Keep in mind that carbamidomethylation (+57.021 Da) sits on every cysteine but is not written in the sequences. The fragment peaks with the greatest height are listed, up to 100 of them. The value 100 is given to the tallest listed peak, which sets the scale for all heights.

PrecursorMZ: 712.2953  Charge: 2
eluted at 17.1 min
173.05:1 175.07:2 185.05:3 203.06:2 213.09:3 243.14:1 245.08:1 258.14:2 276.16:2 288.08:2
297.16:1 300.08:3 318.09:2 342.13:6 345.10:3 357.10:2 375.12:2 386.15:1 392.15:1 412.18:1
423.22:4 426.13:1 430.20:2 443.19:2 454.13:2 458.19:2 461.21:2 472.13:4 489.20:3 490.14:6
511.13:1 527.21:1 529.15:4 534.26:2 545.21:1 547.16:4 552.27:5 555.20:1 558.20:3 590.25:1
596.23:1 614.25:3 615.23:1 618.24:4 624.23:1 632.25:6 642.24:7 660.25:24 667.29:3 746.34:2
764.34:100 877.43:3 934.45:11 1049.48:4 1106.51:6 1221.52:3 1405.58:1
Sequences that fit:
  DSDGDGIPDEFEK (99%)
PTMs: none
Calculated monoisotopic mass: 1422.5787 Da
Precursor neutral mass: 1422.576 Da
Residues whose order the peaks leave open: D1-S2, E12-K13
What each peak is:
764.34: y6+
660.25: b7+
934.45: y8+
642.24: b7-H2O+
342.13: internal PDE
1106.51: y10+
490.14: b5+
632.25: a7+
552.27: y4+
547.16: b6+
423.22: y3+
1049.48: y9+
529.15: b6-H2O+
618.24: internal PDEFE
472.13: b5-H2O+
1221.52: y11+
877.43: y7+
213.09: internal PD
300.08: b3-H2O+
667.29: y5+
345.10: internal DGDG
185.05: b2-H2O+
288.08: internal DGD
375.12: b4+
357.10: b4-H2O+
203.06: b2+
276.16: y2+
318.09: b3+
746.34: y6-H2O+
175.07: a2+
258.14: y2-H2O+
534.26: y4-H2O+
392.15: internal DEF
245.08: internal DE

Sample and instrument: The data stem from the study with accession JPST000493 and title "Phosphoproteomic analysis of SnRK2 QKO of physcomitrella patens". Recorded for this sample: organism: Physcomitrella patens. Proteolytic enzyme: trypsin. The measurements were made on TripleTOF 5600.